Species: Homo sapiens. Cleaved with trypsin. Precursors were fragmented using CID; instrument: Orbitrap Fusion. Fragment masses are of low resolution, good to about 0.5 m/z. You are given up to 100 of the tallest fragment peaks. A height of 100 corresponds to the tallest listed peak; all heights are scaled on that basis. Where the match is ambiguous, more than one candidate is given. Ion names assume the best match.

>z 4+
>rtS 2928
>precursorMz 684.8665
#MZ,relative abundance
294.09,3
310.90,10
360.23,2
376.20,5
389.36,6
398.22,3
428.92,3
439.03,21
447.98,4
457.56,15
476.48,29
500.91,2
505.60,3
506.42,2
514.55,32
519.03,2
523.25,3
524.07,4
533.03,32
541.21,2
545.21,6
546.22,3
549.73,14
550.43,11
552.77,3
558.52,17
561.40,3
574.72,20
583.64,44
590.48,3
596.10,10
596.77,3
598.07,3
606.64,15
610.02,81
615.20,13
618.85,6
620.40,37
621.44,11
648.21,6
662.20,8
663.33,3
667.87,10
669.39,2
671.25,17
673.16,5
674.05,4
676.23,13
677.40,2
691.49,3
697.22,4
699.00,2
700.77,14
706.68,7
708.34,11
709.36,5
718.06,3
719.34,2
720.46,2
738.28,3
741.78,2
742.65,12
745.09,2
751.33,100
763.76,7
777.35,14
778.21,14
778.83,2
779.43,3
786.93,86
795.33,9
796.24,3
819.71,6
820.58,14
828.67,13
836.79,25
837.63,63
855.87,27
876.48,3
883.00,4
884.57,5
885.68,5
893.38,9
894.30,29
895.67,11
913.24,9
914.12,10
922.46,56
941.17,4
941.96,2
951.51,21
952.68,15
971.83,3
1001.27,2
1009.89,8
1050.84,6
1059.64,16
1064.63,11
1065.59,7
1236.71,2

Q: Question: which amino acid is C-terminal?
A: K (lysine).

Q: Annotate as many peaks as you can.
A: 376.20 is y1 +K(+229.16); 523.25 is y2 +F; 620.40 is y3 +P; 310.90 is y3^2; 719.34 is y4 +V; 457.56 is y6^2 +GH; 514.55 is y7^2 +N; 549.73 is y8^2 +A; 606.64 is y9^2 +L; 751.33 is y11^2 +C(+57.02)E; 836.79 is y13^2 +TA; 558.52 is y13^3; 893.38 is y14^2 +I; 596.10 is y14^3; 922.46 is y15^2 +G; 615.20 is y15^3; 545.21 is b3 +(+229.16)-SDI; 708.34 is b4 +Y; 795.33 is b5 +S; 894.30 is b6 +V; 951.51 is b7 +G; 476.48 is b7^2; 1064.63 is b8 +I; 533.03 is b8^2; 1236.71 is b10 +TA; 855.87 is b14^2; 876.48 is b6-H2O; 610.02 is b10-H2O^2; 671.25 is y10^2 or y17-H2O^3; 777.35 is b5-H2O or y12-H2O^2; 546.22 is b3 isotope; 621.44 is y3 isotope; 709.36 is b4 isotope; 796.24 is b5 isotope; 952.68 is b7 isotope; 1065.59 is b8 isotope

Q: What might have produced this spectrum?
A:
1) (+229.16)-SDIYSVGITAC(+57.02)ELANGHVPFK(+229.16), probability 0.99

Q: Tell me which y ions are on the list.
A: y1, y2, y3, y4, y6, y7, y8, y9, y11, y13, y14 and y15.

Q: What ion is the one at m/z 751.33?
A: You are looking at y11^2 at m/z 751.33, which corresponds to the last 11 residues (CELANGHVPFK), charge 2+.

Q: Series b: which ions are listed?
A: b3, b4, b5, b6, b7, b8, b10 and b14.

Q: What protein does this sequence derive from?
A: STE20-related kinase adapter protein alpha (STRADA, Q7RTN6), residues 260 to 280.